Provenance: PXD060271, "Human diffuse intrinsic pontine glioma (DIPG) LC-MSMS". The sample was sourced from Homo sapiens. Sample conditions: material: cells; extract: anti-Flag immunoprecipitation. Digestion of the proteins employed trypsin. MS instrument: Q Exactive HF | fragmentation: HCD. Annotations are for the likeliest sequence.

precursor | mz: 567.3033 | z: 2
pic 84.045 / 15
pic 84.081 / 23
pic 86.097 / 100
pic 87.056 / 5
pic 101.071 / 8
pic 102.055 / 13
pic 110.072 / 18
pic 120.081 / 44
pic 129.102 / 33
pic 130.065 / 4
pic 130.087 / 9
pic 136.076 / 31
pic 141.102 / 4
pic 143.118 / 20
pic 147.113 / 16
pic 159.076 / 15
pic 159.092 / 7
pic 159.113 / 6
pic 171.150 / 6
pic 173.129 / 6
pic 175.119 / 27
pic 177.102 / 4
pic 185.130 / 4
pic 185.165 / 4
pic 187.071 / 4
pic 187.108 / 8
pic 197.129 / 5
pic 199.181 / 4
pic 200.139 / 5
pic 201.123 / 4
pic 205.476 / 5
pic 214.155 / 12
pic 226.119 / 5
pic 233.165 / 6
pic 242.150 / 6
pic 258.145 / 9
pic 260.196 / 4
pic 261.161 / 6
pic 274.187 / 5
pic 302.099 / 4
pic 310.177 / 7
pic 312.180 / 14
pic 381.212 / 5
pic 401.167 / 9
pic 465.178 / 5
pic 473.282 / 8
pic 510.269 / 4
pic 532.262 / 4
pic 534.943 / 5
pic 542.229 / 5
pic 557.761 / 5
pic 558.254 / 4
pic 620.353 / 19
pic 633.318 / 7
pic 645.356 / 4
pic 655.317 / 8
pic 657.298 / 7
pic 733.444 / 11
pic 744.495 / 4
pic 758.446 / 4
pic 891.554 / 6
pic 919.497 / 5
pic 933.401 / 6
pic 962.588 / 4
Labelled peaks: y(1) +R 175.12, y(4) +GQL 473.28, y(5) +F 620.35, y(6) +I 733.44, y(7) +E[+57.0215] 919.50, b(3) +VDE[+57.0215] 401.17, a(2) 187.11, imm(Q-NH3) 84.05, imm(L/I) 86.10, imm(Q) 101.07, imm(F) 120.08
Candidates:
* VDE[+57.0215]IFGQLR	60%
* [+57.0215]-VDEIFGQLR	15%
These differ only in where the modification sits.
Observed mass: 1132.592 Da